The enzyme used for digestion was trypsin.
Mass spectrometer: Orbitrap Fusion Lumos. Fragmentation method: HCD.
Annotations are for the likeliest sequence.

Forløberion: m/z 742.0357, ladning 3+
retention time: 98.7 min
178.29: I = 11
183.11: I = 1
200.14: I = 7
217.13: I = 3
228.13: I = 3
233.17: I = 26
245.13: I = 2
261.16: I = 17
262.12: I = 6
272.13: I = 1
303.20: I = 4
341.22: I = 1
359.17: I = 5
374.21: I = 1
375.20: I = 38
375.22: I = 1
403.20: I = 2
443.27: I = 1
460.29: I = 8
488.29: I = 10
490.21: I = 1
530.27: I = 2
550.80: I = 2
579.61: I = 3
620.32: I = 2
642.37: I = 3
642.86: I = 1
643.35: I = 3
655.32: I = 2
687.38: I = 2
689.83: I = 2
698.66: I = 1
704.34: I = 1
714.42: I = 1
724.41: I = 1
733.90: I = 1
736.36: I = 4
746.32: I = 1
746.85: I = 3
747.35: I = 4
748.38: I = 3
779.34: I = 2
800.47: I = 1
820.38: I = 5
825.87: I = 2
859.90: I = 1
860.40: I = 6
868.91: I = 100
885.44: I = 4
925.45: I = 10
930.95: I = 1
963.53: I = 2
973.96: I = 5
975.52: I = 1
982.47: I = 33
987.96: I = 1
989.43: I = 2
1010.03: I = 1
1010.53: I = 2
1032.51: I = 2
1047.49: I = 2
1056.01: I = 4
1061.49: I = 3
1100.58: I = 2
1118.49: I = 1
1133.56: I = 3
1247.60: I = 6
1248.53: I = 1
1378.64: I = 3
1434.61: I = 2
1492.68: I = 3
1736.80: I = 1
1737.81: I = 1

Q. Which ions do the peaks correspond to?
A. 303.20 is y3 +GVK, 620.32 is y5 +MW, 748.38 is y6 +Q, 885.44 is y7 +H, 1032.51 is y8 +F, 1133.56 is y9 +T, 1247.60 is y10 +N, 1378.64 is y11 +M, 689.83 is y11^2+, 1492.68 is y12 +N, 746.85 is y12^2+, 820.38 is y13^2+ +F, 1736.80 is y14 +P, 868.91 is y14^2+, 925.45 is y15^2+ +L, 982.47 is y16^2+ +N, 655.32 is y16^3+, 1056.01 is y17^2+ +F, 704.34 is y17^3+, 261.16 is b2 +LF, 375.20 is b3 +N, 488.29 is b4 +L, 860.40 is y14-NH3^2+, 973.96 is y16-NH3^2+, 1047.49 is y17-NH3^2+, 859.90 is b14-NH3^2+, 233.17 is a2, 460.29 is a4, 736.36 is precursor-NH3^3+, 200.14 is internal-NL-CO, 217.13 is internal-PF-CO, 228.13 is internal-NL, 245.13 is internal-PF, 262.12 is internal-FN, 359.17 is internal-PFN, 490.21 is internal-PFNM, 747.35 is y12^2+ 13C, 1737.81 is y14 13C

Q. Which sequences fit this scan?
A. LFNLPFNMNTFHQMWGVK, almost certain